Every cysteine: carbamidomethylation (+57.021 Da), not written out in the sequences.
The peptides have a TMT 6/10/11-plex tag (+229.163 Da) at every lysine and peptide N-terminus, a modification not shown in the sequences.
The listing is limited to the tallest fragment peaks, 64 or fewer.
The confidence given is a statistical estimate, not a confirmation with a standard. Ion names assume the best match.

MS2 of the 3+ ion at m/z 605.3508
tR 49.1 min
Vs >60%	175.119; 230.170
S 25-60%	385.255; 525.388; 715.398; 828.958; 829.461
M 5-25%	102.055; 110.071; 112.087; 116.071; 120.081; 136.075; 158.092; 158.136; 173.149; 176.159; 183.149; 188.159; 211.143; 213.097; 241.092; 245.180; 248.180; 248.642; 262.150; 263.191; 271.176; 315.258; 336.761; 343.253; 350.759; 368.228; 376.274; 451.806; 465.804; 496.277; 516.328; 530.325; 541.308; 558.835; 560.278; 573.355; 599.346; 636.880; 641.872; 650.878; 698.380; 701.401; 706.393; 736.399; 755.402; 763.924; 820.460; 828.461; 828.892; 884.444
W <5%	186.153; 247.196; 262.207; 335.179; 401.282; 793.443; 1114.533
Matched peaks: 175.119 = y1 +R; 385.255 = y3 +PL; 698.380 = y6 +PSE; 755.402 = y7 +G; 884.444 = y8 +E; 1114.533 = y10 +TE; 736.399 = y11^2+ +K; 343.253 = b1 +L; 350.759 = b2^2+ +K; 401.282 = b3^2+ +T; 465.804 = b4^2+ +E; 530.325 = b5^2+ +E; 558.835 = b6^2+ +G; 650.878 = b8^2+ +PS; 715.398 = b9^2+ +E; 763.924 = b10^2+ +P; 820.460 = b11^2+ +L; 158.092 = y1-NH3; 271.176 = y2-NH3; 368.228 = y3-NH3; 641.872 = b8-H2O^2+; 706.393 = b9-H2O^2+; 315.258 = a1; 599.346 = precursor-H2O^3+; 183.149 = internal PL-CO; 211.143 = internal PL; 102.055 = imm(E); 112.087 = imm(R-NH3); 230.170 = whole tag
Candidate sequences:
1. LKTEEGPSEPLR - 0.99
Modifications: only the fixed ones
Chemical formula: C74[13C]8H138N18[15N]2O25
Monoisotopic mass: 1813.0351 Da
Mass error: -2.5 ppm
Cleavages seen: 10 of 11
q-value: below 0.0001
Species: Mus musculus
Measured neutral mass: 1813.031 Da
Stretches of unproven order: P7-S8

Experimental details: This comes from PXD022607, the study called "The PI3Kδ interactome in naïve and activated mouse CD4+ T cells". Sample organism: Mus musculus. Sample details: material: CD4+ T cell blasts; extract: streptavidin affinity purification; mixed: p110δ-AviTag vs control pull-down, unstimulated vs TCR-stimulated. The digestion used trypsin. Mass spectrometer Q Exactive Plus, fragmentation HCD.